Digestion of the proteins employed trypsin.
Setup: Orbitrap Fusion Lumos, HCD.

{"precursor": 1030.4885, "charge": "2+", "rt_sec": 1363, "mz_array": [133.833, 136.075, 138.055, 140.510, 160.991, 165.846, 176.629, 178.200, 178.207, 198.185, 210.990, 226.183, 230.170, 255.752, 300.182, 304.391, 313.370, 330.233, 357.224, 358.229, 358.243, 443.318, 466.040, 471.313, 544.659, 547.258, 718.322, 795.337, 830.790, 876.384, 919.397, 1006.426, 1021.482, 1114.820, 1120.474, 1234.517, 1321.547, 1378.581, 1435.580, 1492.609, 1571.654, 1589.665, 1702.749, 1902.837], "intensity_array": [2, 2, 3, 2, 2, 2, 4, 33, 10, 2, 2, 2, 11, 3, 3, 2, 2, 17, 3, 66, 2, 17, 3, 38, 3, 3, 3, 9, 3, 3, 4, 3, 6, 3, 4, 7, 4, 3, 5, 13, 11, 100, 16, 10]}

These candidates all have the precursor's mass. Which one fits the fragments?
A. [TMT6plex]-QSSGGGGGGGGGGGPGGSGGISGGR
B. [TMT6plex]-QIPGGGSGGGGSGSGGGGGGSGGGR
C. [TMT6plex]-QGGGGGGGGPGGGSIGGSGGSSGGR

Answer: B
Matching b and y ions: 2 for A, 15 for B and 2 for C.

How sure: 0.99
Annotated peaks:
  1589.665 y23
  358.229 b1
  471.313 b2
  443.318 a2
  330.233 a1
  1702.749 y24
  1492.609 y22
  1571.654 y23-H2O
  230.170 whole tag
  795.337 y23²⁺
  1234.517 y18
  1021.482 prec-H2O²⁺
  1435.580 y21
  1120.474 y16
  919.397 y13
  1321.547 y19
  1378.581 y20
  718.322 y10
  547.258 y7
  1006.426 y14